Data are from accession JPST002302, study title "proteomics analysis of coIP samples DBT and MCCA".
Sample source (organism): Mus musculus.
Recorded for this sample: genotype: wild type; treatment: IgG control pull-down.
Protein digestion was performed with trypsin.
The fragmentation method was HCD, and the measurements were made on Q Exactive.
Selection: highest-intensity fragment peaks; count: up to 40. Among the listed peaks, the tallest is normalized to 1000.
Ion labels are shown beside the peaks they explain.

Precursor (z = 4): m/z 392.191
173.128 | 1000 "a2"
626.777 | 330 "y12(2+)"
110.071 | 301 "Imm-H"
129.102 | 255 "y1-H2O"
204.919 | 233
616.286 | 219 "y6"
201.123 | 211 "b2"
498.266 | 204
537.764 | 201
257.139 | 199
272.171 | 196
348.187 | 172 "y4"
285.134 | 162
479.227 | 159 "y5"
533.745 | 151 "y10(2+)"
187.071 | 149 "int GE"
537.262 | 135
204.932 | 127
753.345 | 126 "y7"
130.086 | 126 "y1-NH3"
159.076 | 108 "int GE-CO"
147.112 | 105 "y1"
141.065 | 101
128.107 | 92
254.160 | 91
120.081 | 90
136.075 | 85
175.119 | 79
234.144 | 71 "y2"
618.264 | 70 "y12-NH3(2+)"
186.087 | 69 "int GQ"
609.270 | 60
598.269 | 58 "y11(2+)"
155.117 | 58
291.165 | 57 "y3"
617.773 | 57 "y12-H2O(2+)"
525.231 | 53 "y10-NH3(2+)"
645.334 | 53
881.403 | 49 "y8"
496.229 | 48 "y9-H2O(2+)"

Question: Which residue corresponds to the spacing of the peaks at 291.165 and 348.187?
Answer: The gap is 57.022, which matches glycine (G), residue mass 57.021.

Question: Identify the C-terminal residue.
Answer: Lysine, K.

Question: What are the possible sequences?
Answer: LSIGEGQQHHMGGSK (prob. 99%)

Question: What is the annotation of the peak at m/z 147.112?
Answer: The peak at m/z 147.112 belongs to y1, i.e. the last residue (K), charge 1+.

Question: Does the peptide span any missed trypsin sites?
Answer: Count: 0.

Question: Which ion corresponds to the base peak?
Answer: m/z 173.128 is labelled a2, which refers to the first 2 residues (LS), charge 1+, minus CO.